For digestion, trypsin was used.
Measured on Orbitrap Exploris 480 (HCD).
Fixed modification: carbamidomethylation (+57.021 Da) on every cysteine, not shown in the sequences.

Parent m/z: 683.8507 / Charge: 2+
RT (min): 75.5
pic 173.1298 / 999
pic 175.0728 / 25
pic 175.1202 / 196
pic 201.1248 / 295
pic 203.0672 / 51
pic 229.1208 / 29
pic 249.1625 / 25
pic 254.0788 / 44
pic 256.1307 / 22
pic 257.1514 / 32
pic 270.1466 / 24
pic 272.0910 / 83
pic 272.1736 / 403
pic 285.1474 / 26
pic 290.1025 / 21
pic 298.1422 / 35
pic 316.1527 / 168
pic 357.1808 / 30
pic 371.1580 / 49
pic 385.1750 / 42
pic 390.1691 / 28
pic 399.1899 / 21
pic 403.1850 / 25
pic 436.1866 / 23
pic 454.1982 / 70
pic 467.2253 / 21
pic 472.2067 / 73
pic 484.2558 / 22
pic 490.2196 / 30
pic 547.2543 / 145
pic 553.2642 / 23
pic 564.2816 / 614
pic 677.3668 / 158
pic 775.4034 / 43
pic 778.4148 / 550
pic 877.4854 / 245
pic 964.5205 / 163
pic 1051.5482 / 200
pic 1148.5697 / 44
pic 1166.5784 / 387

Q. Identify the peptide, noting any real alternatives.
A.
  SIDSSVTIPYER [very high, 99%]

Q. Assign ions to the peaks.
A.
y1+: 175.12
y3+: 467.23
y4+: 564.28
y5+: 677.37
y6+: 778.41
y7+: 877.49
y8+: 964.52
y9+: 1051.55
y10+: 1166.58
b2+: 201.12
b3+: 316.15
b4+: 403.19
b5+: 490.22
y4-NH3+: 547.25
y10-H2O+: 1148.57
b3-H2O+: 298.14
b4-H2O+: 385.18
b5-H2O+: 472.21
a2+: 173.13
int(SS): 175.07
int(DS): 203.07
int(ID): 229.12
int(DSS-H2O): 272.09
int(DSS): 290.10
int(PYE): 390.17